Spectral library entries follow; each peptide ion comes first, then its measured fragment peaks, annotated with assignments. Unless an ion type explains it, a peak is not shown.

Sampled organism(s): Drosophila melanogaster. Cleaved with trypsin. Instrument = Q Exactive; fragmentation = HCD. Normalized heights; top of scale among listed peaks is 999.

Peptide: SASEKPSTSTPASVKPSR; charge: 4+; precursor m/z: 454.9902
<peaks>
(102.055 85) imm(E)
(131.082 999) a2+
(157.097 82) int(PS-CO)
(159.077 306) b2+
(175.119 188) y1+
(185.092 105) int(PS)
(189.087 124) int(ST)
(217.081 84) int(SE)
(359.203 305) y3+
(421.249 315) y8++
(487.300 137) y4+
(586.366 77) y5+
(609.329 71) y12++
(657.855 275) y13++
(673.400 190) y6+
(744.432 127) y7+
(841.491 437) y8+
</peaks>
Confidence in the match: 0.99

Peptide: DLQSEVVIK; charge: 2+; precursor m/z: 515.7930
<peaks>
(101.071 187) imm(Q)
(102.055 58) imm(E)
(129.102 290) y1-H2O+
(130.086 182) y1-NH3+
(147.113 304) y1+
(201.123 999) a2+
(217.082 69) int(SE)
(229.118 169) b2+
(260.196 197) y2+
(316.150 144) int(SEV)
(359.265 106) y3+
(392.731 68) y7-H2O++
(415.218 85) int(SEVV)
(427.182 102) b4-NH3+
(444.209 60) b4+
(674.408 167) y6+
(785.442 100) y7-NH3+
(802.468 91) y7+
</peaks>
Confidence in the match: 0.99

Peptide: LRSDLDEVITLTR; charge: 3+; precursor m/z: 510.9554
<peaks>
(102.055 243) imm(E)
(175.119 559) y1+
(186.123 267) y3-H2O++
(259.140 158) y2-NH3+
(276.166 149) y2+
(389.250 254) y3+
(472.247 207) b4+
(490.297 999) y4+
(585.332 133) b5+
(603.381 727) y5+
(700.361 614) b6+
(801.407 160) a7+
(829.405 969) b7+
(928.472 265) b8+
</peaks>
Confidence in the match: 0.99

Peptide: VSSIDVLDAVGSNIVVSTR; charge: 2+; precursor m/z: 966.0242
<peaks>
(173.128 420) int(SI-CO)
(175.119 199) y1+
(183.112 150) int(SI-H2O)
(187.107 190) b2+
(201.123 353) int(SI)
(215.102 151) int(DV)
(256.129 280) b3-H2O+
(316.153 148) int(SID)
(363.200 299) y3+
(403.183 232) int(SSID)
(462.268 219) y4+
(484.240 251) b5-H2O+
(502.250 291) b5+
(875.497 188) y8+
(932.519 999) y9+
(1031.588 389) y10+
(1102.622 427) y11+
(1217.647 579) y12+
(1330.731 539) y13+
</peaks>
Confidence in the match: 0.99